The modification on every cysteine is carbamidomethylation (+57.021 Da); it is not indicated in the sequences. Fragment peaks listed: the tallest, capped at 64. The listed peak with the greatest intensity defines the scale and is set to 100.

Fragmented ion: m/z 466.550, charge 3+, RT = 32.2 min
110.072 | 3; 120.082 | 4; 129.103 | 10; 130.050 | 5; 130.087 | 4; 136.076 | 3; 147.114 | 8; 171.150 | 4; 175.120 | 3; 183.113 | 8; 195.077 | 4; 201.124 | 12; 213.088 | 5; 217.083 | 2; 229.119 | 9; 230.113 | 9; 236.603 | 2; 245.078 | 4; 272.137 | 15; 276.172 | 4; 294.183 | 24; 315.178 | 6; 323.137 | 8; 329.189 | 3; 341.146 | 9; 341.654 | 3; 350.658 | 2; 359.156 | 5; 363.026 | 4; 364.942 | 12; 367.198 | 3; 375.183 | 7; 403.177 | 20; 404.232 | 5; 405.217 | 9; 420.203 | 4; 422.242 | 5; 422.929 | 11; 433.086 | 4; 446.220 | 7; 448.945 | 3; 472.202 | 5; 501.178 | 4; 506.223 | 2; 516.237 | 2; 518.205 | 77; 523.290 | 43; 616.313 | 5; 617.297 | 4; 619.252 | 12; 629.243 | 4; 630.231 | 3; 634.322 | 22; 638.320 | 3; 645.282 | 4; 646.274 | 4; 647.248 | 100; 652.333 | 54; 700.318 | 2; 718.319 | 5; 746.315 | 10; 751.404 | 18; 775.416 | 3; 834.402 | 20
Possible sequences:
  RDMN[Deamidated]EVETQFK [99%]
Mods: deamidation on N4; Chemical formula: C58H92N16O22S; Theoretical neutral mass: 1396.6293 Da; Matched intensity: 77%; Backbone bonds with an ion: 9 of 10; Protein match: Endoplasmic reticulum aminopeptidase 1 (ERAP1, Q9NZ08); Position in protein: 690-700; Organism: Homo sapiens
Annotated peaks:
immonium F: 120.08
y1-H2O: 129.10
y1-NH3: 130.09
y1: 147.11
int(EV-CO): 201.12
int(N[Deamidated]E-CO): 217.08
int(EV): 229.12
int(TQ): 230.11
int(N[Deamidated]E): 245.08
b2: 272.14
y2-H2O: 276.17
y2: 294.18
int(ETQ-H2O): 341.15
int(ETQ): 359.16
y6-H2O++: 367.20
a3: 375.18
b3: 403.18
y3-H2O: 404.23
y3-NH3: 405.22
y3: 422.24
b4-NH3: 501.18
int(ETQF): 506.22
b4: 518.21
y4: 523.29
a5: 619.25
b5-H2O: 629.24
y5-H2O: 634.32
b5: 647.25
y5: 652.33
a6: 718.32
b6: 746.32
y6: 751.40

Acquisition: Taxonomy: Homo sapiens. Peptides were produced with trypsin as the protease. Fragment ions were generated by HCD.